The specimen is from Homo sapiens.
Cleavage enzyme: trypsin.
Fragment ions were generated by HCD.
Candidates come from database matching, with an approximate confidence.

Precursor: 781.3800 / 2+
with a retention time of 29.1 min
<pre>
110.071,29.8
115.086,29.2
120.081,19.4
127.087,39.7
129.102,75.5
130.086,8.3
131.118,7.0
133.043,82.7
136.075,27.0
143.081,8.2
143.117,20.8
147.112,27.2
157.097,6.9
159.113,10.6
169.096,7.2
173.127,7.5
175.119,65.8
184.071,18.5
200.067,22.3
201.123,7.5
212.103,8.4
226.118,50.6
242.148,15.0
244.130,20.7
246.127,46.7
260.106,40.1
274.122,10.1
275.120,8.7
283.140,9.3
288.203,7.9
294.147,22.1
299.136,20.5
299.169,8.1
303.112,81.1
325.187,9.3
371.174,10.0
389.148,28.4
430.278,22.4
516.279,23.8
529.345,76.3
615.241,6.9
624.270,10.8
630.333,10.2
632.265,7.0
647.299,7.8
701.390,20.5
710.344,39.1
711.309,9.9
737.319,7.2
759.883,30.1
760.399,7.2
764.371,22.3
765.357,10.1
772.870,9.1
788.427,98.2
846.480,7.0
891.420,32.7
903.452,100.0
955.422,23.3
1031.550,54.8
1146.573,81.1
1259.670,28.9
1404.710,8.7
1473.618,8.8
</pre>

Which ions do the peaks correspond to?
175.12 → y1
288.20 → y2
430.28 → y4
529.35 → y5
701.39 → y7
788.43 → y8
903.45 → y9
1031.55 → y10
516.28 → y10^2+
1146.57 → y11
1259.67 → y12
630.33 → y12^2+
710.34 → y13^2+
143.08 → b1
303.11 → b2
115.09 → a1
275.12 → a2
772.87 → precursor-NH3^2+
242.15 → int VAA
244.13 → int DK
246.13 → int C[Carbamidomethyl]I-CO
274.12 → int C[Carbamidomethyl]I
389.15 → int C[Carbamidomethyl]ID
133.04 → Imm-C(cam)

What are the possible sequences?
[Carbamyl]-VC[Carbamidomethyl]IDKDSGDVAALR
Certainty: highly likely, 90%

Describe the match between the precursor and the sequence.
The error is -7.1 ppm, given a calculated m/z of 781.3856.

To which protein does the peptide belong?
Signal transducer and activator of transcription 3 (STAT3, P40763), residues 366 to 379.